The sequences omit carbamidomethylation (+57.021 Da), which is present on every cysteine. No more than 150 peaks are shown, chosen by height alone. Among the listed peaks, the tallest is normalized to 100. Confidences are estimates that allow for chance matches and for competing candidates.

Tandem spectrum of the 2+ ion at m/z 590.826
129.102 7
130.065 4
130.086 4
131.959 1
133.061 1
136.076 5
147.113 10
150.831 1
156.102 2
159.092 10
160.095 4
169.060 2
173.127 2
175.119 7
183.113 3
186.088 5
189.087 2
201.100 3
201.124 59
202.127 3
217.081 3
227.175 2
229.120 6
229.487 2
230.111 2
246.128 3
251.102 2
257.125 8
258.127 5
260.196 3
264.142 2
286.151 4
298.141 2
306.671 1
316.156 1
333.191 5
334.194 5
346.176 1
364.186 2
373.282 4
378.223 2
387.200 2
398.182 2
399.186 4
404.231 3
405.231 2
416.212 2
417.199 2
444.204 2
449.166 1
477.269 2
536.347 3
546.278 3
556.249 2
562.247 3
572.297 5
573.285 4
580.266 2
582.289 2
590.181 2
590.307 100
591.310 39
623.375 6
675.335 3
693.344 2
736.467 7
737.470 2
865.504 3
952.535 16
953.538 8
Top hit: DISEISYLIK (prob. 99%)
Molecular formula: C54H89N11O18
Calculated monoisotopic mass: 1179.6387 Da
Bonds covered: 8 of 9
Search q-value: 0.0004
Precursor neutral mass: 1179.637 Da
Labelled peaks: 201.124 a2, 952.535 y8, 147.113 y1, 953.538 y8 isotope, 736.467 y6, 129.102 y1-H2O, 229.120 b2, 623.375 y5, 136.076 Imm-Y, 130.086 y1-NH3, 373.282 y3, 217.081 int(SE), 260.196 y2, 202.127 a2 isotope, 865.504 y7, 536.347 y4, 189.087 int(SE-CO), 737.470 y6 isotope, 364.186 int(ISY), 477.269 int(ISYL), 417.199 int(SEIS), 227.175 int(LI), 251.102 int(SY), 298.141 b3-H2O, 346.176 int(ISY-H2O), 316.156 b3

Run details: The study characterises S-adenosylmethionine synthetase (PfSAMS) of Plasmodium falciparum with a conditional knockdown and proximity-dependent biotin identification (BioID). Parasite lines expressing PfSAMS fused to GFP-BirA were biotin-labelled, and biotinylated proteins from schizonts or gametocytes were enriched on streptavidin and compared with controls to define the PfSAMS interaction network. The sample: organism: Plasmodium falciparum; strain: NF54; extract: streptavidin pull-down of biotinylated proteins; method: nanoLC-MS/MS Orbitrap Exploris 480 DDA positive mode. The protease here was trypsin. Peptides were fragmented with HCD.